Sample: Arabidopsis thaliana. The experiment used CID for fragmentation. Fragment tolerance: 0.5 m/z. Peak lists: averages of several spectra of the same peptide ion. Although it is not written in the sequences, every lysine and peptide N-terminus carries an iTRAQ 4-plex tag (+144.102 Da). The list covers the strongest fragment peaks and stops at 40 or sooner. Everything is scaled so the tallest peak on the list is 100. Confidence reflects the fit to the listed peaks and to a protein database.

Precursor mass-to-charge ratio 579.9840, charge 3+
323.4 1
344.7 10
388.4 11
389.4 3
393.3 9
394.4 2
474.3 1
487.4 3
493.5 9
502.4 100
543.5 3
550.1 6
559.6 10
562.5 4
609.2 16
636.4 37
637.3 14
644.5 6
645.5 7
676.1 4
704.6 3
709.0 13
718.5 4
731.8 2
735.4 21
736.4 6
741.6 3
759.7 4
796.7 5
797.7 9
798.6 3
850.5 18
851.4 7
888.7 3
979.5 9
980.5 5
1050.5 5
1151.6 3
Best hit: KGLTAEDVNEAFR
How sure: 0.99
Not ruled out: none in contention
Formula: C70[13C]6H124N20[15N]2O24 | Calculated monoisotopic mass: 1736.9301 Da | Share of listed intensity explained: 81% | Source protein: Glyceraldehyde-3-phosphate dehydrogenase GAPB, chloroplastic (GAPB, P25857) | Protein positions: 334-346 | Species: Arabidopsis thaliana | Order taken from the database: K1-G2, F12-R13
Peak annotations: b7^2+ at 502.4 | y5 at 636.4 | y6 at 735.4 | y7 at 850.5 | b9^2+ at 609.2 | y5 isotope at 637.3 | b11^2+ at 709.0 | a3 at 559.6 | b4^2+ at 344.7 | y3 at 393.3 | y8 at 979.5 | b7-18^2+ at 493.5 | y7 isotope at 851.4 | y6 isotope at 736.4 | y9 at 1050.5 | y8 isotope at 980.5 | b5 at 759.7 | y6-17 at 718.5 | b5-18 at 741.6 | y10 at 1151.6 | b6 at 888.7 | y3 isotope at 394.4 | b2 at 474.3